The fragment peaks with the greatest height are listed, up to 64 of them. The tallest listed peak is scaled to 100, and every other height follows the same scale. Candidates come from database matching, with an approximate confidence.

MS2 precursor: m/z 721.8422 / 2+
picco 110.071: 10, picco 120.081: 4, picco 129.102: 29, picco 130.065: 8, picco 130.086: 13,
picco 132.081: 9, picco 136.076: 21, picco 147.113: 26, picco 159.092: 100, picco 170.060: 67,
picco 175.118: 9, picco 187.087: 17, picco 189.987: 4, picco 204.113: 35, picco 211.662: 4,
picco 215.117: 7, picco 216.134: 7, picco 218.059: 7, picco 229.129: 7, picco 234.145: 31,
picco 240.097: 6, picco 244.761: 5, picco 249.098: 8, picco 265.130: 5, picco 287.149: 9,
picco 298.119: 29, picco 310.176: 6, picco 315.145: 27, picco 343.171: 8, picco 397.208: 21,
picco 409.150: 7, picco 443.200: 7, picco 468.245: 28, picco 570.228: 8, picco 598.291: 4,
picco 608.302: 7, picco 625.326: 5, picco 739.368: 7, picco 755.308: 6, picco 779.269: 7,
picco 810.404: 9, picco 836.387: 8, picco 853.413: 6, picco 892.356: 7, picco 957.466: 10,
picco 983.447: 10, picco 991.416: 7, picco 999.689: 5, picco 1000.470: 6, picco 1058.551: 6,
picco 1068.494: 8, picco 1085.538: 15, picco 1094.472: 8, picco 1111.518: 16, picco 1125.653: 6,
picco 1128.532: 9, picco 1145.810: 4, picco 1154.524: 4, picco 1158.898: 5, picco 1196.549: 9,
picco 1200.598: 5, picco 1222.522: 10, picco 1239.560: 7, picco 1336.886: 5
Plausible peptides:
* WQQFNNR[Deamidated]AYSK: leaning
* WQQFNN[Deamidated]RAYSK: doubtful
Protein: Survival of motor neuron-related-splicing factor 30 (SMNDC1, O75940); Observed mass: 1441.670 Da
Annotated peaks for the leading candidate: immonium W (159.092) | y2 (234.145) | b2-NH3 (298.119) | y1-H2O (129.102) | y4 (468.245) | b2 (315.145) | y1 (147.113) | y3 (397.208) | immonium Y (136.076) | y9-NH3 (1111.518) | y1-NH3 (130.086) | y8-NH3 (983.447) | y9 (1128.532) | a2 (287.149) | internal NR[Deamidated]A (343.171) | y7-NH3 (836.387) | y2-H2O (216.134) | y6 (739.368) | internal R[Deamidated]A (229.129) | y10-NH3 (1239.560) | y5-NH3 (608.302) | b3 (443.200) | y7 (853.413) | y8 (1000.470) | y5 (625.326) | immonium F (120.081)

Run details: Sample organism: Homo sapiens. Recorded for this sample: clinical group: histologically normal; time: adult; material: retina; extract: basic reversed-phase peptide fractionation; method: basic reversed-phase fractionation, LTQ Orbitrap Elite; fraction: 10. The proteins had been digested by trypsin. The fragmentation method was HCD.